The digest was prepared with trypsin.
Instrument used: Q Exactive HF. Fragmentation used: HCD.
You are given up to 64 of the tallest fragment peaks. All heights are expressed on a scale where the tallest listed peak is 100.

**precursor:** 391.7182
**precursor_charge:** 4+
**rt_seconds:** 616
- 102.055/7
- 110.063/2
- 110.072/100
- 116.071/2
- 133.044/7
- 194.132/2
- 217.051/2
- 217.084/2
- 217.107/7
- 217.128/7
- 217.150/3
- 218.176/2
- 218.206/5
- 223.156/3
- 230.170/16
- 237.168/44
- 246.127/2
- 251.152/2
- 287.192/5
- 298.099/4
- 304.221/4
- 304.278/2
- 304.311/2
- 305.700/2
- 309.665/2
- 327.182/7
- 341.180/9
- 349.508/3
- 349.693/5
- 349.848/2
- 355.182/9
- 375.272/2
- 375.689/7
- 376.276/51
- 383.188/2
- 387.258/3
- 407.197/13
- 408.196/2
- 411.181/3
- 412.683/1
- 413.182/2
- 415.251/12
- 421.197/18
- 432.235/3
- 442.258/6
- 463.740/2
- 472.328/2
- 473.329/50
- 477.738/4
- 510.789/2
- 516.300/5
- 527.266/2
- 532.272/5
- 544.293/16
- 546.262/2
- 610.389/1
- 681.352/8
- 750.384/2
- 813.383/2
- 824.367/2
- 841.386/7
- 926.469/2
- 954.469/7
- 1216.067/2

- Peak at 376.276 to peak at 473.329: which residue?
  Observed difference: 97.053. Matching residue: proline (P). Residue mass: 97.053.

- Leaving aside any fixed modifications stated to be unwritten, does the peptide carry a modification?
  Yes, it bears a TMT 6/10/11-plex tag on the N-terminus, carbamidomethylation on C5 and a TMT 6/10/11-plex tag on K9.

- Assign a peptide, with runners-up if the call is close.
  {"(+229.16)-GQEHC(+57.02)LHPK(+229.16)": 0.99}

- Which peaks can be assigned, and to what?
  y1+ +K(+229.16) = 376.276 | y2+ +P = 473.329 | y2++ = 237.168 | y3+ +H = 610.389 | y3++ = 305.700 | y5++ +C(+57.02)L = 442.258 | y6++ +H = 510.789 | b1+ +(+229.16)-G = 287.192 | b2+ +Q = 415.251 | b3+ +E = 544.293 | b4+ +H = 681.352 | b4++ = 341.180 | b5+ +C(+57.02) = 841.386 | b5++ = 421.197 | b6+ +L = 954.469 | b6++ = 477.738 | b7++ +H = 546.262 | b3-NH3+ = 527.266 | b5-NH3+ = 824.367 | b5-NH3++ = 412.683 | a2+ = 387.258 | a3+ = 516.300 | a6+ = 926.469 | internal-LH-CO = 223.156 | internal-LH = 251.152 | internal-HC(+57.02) = 298.099 | internal-HC(+57.02)L = 411.181 | imm. E = 102.055 | imm. H = 110.072 | imm. C(cam) = 133.044 | intact tag = 230.170

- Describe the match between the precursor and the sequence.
  The error is +2.8 ppm, given a calculated m/z of 391.7171.